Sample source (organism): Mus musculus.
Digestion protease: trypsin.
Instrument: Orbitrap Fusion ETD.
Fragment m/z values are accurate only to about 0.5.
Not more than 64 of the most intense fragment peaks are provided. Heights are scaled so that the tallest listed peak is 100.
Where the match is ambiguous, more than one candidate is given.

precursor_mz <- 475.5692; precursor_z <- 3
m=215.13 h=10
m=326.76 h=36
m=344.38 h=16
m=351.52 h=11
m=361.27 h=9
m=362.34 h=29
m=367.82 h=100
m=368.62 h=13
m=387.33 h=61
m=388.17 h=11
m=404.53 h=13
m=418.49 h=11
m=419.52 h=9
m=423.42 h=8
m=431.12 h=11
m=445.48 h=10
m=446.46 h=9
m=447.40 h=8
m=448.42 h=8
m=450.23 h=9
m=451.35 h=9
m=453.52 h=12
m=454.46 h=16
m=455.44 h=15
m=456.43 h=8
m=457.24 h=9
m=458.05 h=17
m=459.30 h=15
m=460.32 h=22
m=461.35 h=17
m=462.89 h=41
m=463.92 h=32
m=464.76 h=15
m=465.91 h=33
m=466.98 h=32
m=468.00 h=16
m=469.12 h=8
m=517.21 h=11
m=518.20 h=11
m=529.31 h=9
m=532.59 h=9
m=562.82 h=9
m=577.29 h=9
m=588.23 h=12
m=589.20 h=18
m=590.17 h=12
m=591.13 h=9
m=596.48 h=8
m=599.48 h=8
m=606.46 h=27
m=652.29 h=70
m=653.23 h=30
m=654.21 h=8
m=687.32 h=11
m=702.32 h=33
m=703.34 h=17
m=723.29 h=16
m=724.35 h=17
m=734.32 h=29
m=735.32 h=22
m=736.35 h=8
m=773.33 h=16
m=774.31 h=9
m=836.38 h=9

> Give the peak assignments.
| m/z | ion |
|---|---|
| 652.29 | y6 |
| 326.76 | y6^2 |
| 723.29 | y7 +A |
| 362.34 | y7^2 |
| 836.38 | y8 +I |
| 589.20 | b5 |
| 702.32 | b6 +I |
| 773.33 | b7 +A |
| 387.33 | b7^2 |
| 517.21 | b9^2 +PY |
| 596.48 | b11^2 +SA |
| 653.23 | y6 13C |
| 703.34 | b6 13C |
| 774.31 | b7 13C |

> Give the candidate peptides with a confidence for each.
MTQPMIAPYSASK (99%)

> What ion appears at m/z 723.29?
m/z 723.29 represents y7, namely the last 7 residues (APYSASK), charge 1+.

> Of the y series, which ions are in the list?
y6, y7 and y8.